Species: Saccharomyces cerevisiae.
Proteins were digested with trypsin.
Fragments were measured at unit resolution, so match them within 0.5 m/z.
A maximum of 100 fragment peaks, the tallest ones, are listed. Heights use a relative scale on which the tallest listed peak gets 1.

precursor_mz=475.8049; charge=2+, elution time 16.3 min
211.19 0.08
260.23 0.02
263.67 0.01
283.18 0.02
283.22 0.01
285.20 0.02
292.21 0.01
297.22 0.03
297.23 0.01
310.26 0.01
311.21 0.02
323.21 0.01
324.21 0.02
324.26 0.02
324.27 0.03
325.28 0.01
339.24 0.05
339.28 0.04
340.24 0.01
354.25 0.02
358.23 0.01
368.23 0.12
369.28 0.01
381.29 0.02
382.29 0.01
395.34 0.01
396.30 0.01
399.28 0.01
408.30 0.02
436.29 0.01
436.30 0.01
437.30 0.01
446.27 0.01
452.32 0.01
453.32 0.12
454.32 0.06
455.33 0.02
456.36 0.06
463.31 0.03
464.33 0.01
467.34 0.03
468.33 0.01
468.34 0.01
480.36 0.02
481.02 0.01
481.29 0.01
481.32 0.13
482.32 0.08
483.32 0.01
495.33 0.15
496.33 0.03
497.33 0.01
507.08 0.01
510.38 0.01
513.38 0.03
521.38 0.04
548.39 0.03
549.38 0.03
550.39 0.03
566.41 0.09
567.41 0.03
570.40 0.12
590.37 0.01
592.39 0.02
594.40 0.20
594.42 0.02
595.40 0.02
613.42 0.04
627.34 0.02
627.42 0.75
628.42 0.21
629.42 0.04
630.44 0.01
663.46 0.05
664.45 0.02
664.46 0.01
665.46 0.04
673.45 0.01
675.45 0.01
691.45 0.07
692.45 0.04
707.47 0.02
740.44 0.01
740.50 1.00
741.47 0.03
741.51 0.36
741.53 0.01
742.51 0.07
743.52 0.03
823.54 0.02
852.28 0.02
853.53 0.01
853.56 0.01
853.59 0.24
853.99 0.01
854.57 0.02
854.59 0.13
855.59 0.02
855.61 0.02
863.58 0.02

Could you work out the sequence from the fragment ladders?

The precursor, m/z 475.8049 with charge state 2+, has neutral mass 949.595 Da.

y fragments, read from the C-terminus, starting with one water and one proton (19.018):
y? 456.36: +437.34 = a stretch that the mass alone does not identify
y? 513.38: +57.02 = G
y? 570.40: +57.02 = G
y? 627.42: +57.02 = G
y? 740.50: +113.08 = L/I
y? 853.59: +113.09 = L/I
The last y ion falls 97.01 short of MH+, which corresponds to P

Beginning at a proton (1.007), read the b ions from the N-terminus:
b2 211.19: +210.18 = possibly L/I + P (order not shown)
b3 324.27: +113.08 = L/I
b? 495.33: +171.06 = possibly G + N (order not shown)
b? 691.45: +196.12 = possibly P + V (order not shown)
(MH+ - H2O) less the final b ion: 241.14 = possibly K/Q + L/I (order not shown)

Combined: PLLGGG{196.12}{241.14}. These steps give only the mass of each gap. L stands for leucine or isoleucine, which have the same mass.

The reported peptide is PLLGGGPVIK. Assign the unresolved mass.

Gap 196.12 -> PV (196.121)
Gap 241.14 -> IK (241.179)
Calculated mass 949.596 Da; observed 949.595 Da.

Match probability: 99%
Peaks accounted for:
y4 456.36
y5 513.38
y6 570.40
y7 627.42
y8 740.50
y9 853.59
b2 211.19
b3 324.27
b6 495.33
b8 691.45
a8 663.46
y7 M+1 628.42
b8 M+1 692.45
y8 M+1 741.47